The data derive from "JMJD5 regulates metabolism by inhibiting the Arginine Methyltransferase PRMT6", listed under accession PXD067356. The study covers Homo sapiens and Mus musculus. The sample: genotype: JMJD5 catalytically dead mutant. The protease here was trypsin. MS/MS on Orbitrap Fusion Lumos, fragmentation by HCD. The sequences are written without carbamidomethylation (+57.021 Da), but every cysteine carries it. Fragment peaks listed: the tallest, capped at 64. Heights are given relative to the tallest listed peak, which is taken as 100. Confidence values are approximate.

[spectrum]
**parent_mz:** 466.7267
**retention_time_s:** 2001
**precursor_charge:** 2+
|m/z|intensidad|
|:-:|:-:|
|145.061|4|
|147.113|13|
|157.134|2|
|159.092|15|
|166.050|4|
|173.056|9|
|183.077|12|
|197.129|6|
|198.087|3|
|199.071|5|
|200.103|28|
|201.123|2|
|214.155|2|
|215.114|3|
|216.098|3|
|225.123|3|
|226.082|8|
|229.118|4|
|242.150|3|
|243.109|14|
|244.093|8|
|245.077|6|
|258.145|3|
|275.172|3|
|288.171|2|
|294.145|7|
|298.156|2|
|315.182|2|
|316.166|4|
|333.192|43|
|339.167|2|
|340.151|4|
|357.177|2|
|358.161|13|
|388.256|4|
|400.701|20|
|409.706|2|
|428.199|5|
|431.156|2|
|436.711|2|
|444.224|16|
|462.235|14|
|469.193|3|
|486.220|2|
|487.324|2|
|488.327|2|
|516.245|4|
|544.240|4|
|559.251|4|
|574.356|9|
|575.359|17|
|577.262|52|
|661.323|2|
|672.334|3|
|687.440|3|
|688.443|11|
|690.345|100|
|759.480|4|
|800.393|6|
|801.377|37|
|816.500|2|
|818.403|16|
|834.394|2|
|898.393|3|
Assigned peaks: y1 (147.113); W immonium (159.092); internal-LD-CO (201.123); internal-QL-CO (214.155); a2 (215.114); b2-NH3 (226.082); internal-LD (229.118); internal-QL (242.150); b2 (243.109); internal-DE (245.077); y2-H2O (315.182); y2-NH3 (316.166); y2 (333.192); b3-NH3 (339.167); internal-LDE-H2O (340.151); internal-QLD (357.177); internal-LDE (358.161); y6-H2O^2 (400.701); y6^2 (409.706); internal-DEW (431.156); y3-H2O (444.224); y3 (462.235); internal-QLDE (486.220); internal-LDEW (544.240); y4-H2O (559.251); y4 (577.262); y5-H2O (672.334); y5 (690.345); y6-H2O (800.393); y6-NH3 (801.377); y6 (818.403)
Putative peptide: [Carbamyl]-AQLDEWK (confidence 85%)
Modifications: carbamylation on the N-terminus; Formula: C41H61N11O14; Calculated monoisotopic mass: 931.4399 Da; Explained intensity: 70%; Precursor neutral mass: 931.439 Da